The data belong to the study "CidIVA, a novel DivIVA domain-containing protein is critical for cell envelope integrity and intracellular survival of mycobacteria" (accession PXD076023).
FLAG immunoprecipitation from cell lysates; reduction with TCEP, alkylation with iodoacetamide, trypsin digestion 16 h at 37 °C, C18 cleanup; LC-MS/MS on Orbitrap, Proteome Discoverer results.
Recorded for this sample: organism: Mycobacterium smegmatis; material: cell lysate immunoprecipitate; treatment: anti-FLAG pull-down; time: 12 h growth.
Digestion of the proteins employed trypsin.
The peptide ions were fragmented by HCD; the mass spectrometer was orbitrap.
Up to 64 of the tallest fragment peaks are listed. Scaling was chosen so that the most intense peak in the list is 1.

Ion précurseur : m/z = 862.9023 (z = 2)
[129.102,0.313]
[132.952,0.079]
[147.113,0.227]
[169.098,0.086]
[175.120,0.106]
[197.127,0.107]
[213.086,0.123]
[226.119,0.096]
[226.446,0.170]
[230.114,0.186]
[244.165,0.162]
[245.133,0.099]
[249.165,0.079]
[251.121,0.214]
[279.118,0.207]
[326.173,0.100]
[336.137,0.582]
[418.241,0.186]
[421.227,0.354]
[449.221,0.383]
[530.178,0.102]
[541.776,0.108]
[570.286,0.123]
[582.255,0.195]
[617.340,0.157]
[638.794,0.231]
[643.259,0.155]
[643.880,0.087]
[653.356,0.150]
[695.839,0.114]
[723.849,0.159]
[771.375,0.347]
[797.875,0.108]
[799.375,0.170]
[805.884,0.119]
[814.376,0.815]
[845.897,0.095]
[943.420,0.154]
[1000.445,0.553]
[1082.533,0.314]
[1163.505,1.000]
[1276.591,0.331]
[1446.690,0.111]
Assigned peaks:
y1 175.12
y4 418.24
y7 771.38
y9 943.42
y10 1000.45
y11 1163.51
y11 2+ 582.26
y12 1276.59
y12 2+ 638.79
y14 1446.69
y14 2+ 723.85
b2 279.12
b3 336.14
b4 449.22
a2 251.12
a4 421.23
Assignment: MFGLIYGGDHTDTAAR
Match probability: 99%
Modified residues: none
Monoisotopic mass: 1723.7988 Da
Share of listed intensity explained: 54%
Neutral mass: 1723.790 Da